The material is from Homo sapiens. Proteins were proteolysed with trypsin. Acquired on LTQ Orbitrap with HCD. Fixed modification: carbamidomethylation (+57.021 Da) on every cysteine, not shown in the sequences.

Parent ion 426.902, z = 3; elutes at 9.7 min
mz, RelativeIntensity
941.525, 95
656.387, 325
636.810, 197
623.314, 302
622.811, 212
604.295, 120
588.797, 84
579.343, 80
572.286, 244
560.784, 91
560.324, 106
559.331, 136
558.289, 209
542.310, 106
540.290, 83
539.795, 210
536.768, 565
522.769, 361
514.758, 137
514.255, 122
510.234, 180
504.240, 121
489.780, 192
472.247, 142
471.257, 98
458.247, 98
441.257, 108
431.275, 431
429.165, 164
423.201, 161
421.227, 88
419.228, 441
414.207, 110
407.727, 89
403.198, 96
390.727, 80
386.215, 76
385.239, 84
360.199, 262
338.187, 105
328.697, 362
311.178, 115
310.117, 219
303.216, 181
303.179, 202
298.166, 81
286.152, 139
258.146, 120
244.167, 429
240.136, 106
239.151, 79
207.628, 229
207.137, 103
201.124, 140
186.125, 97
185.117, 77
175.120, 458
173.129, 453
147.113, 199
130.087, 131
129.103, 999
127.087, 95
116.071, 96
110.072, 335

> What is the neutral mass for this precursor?
1277.684 Da, calculated as (m/z − 1.00728) × 3.

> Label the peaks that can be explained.
175.120 (y1); 173.129 (a2); 431.275 (y3); 328.697 (y5^2+); 110.072 (Imm-H); 656.387 (y5); 623.314 (b6); 360.199 (y9^3+); 207.628 (y3-17^2+); 310.117 (int(HGD)); 539.795 (y9^2+); 303.179 (y2); 510.234 (b5); 423.201 (int(LHGD)); 201.124 (b2); 286.152 (y2-17); 559.331 (y4); 542.310 (y4-17); 338.187 (b3); 471.257 (y8^2+); 941.525 (y8); 421.227 (precursor-17^3+); 385.239 (y6^2+)

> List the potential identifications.
SLHGDIPQKQR (0.99)